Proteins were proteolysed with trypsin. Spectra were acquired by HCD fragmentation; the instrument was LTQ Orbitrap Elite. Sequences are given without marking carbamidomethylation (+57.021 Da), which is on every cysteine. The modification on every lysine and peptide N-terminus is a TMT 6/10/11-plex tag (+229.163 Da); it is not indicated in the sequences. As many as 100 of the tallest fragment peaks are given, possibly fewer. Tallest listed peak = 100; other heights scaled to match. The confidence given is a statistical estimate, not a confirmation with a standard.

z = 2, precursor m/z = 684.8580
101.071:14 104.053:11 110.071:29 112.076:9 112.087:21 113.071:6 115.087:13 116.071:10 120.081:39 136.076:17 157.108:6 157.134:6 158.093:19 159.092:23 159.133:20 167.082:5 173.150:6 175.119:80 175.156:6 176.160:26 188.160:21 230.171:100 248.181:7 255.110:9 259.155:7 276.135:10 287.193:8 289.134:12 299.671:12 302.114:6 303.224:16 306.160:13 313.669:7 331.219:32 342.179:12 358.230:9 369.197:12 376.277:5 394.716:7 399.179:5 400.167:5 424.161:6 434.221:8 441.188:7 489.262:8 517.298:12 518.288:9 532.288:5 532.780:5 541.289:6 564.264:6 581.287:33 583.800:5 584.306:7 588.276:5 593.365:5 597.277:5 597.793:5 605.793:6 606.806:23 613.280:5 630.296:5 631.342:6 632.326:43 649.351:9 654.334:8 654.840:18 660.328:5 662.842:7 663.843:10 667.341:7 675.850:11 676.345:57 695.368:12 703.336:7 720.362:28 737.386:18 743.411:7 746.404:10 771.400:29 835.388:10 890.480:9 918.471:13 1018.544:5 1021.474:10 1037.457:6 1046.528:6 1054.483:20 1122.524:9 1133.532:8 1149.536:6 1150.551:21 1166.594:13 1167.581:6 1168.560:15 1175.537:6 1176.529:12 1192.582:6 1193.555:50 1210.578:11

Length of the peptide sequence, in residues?
8 amino acid residues.

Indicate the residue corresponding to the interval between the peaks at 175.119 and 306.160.
Observed difference: 131.041. Matching residue: methionine (M). Residue mass: 131.040.

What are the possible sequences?
TWDRFQMR (confidence 0.99)

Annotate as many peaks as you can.
immonium Q 101.071
immonium M 104.053
immonium R-NH3 112.087
immonium F 120.081
y1-H2O+ 157.108
y1-NH3+ 158.093
immonium W 159.092
y1+ 175.119
tag ion 230.171
FQ internal 276.135
y2-NH3+ 289.134
WD internal 302.114
a1+ 303.224
y2+ 306.160
b1+ 331.219
y5++ 369.197
b4++ 394.716
y3+ 434.221
b2+ 517.298
y4-NH3+ 564.264
y4+ 581.287
b3+ 632.326
precursor-H2O++ 675.850
precursor-NH3++ 676.345
y5-NH3+ 720.362
y5+ 737.386
b4-NH3+ 771.400
y6-NH3+ 835.388
b5-NH3+ 918.471
y7-NH3+ 1021.474
b6-NH3+ 1046.528

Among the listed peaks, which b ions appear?
b1, b2, b3 and b4.

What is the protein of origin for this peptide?
Small ribosomal subunit protein uS10 (Rps20, P60867), residues 76 to 83.

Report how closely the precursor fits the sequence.
Calc. m/z 684.8558, error +3.2 ppm.